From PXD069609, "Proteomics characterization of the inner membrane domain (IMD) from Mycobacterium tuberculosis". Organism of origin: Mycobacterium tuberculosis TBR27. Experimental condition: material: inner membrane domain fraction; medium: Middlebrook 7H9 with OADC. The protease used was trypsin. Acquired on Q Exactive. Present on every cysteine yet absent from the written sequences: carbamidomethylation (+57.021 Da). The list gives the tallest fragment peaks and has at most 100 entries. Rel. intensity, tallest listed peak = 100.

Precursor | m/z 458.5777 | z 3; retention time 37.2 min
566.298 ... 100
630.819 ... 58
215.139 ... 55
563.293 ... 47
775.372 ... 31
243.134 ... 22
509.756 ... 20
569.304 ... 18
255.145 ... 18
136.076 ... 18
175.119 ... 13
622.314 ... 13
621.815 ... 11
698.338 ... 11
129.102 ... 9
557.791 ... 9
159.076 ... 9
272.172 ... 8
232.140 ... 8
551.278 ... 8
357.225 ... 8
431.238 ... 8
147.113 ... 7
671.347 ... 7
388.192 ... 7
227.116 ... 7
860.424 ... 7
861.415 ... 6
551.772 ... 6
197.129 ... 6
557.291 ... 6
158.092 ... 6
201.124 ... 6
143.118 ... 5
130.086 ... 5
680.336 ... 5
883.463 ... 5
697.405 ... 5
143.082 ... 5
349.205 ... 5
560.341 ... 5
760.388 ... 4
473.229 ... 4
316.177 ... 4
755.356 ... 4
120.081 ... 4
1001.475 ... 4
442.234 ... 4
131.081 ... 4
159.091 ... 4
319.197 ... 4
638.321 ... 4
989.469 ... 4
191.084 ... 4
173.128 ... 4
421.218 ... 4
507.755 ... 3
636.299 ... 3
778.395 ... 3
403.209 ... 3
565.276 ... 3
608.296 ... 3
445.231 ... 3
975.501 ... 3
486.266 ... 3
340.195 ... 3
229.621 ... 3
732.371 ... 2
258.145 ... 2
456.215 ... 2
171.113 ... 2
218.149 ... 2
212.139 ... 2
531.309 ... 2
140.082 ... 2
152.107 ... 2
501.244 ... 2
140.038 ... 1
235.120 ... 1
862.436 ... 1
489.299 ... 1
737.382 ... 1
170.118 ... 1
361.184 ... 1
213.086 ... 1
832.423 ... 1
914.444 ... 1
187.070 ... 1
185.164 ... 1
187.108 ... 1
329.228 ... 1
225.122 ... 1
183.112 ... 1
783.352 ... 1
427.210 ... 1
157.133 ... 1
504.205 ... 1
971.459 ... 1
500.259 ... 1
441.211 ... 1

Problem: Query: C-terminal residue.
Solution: R (arginine).

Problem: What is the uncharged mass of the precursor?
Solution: (m/z − 1.00728) × 3 = 1372.711 Da.

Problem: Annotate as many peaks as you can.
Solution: 136.08 [imm(Y)] | 158.09 [y1-17] | 173.13 [internal LS-28] | 175.12 [y1] | 183.11 [internal LS-18] | 201.12 [internal LS] | 213.09 [internal PD] | 215.14 [a2] | 225.12 [b2-18] | 243.13 [b2] | 255.15 [y2-17] | 272.17 [y2] | 340.20 [b6-17^2+] | 357.23 [internal LSR] | 388.19 [y6^2+] | 456.22 [internal SRPD] | 486.27 [internal ELSR] | 501.24 [y8-17^2+] | 504.21 [internal PDYQ] | 509.76 [y8^2+] | 557.29 [y9-18^2+] | 563.29 [y4] | 566.30 [y9^2+] | 621.82 [y10-18^2+] | 622.31 [y10-18^2+ isotope] | 630.82 [y10^2+] | 775.37 [y6] | 914.44 [y7-17] | 1001.48 [y8-17]

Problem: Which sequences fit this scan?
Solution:
#1 LELSRPDYQPR	almost certain

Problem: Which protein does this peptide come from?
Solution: Putative cytochrome P450 136 (cyp136, P9WPM7), residues 462 to 472.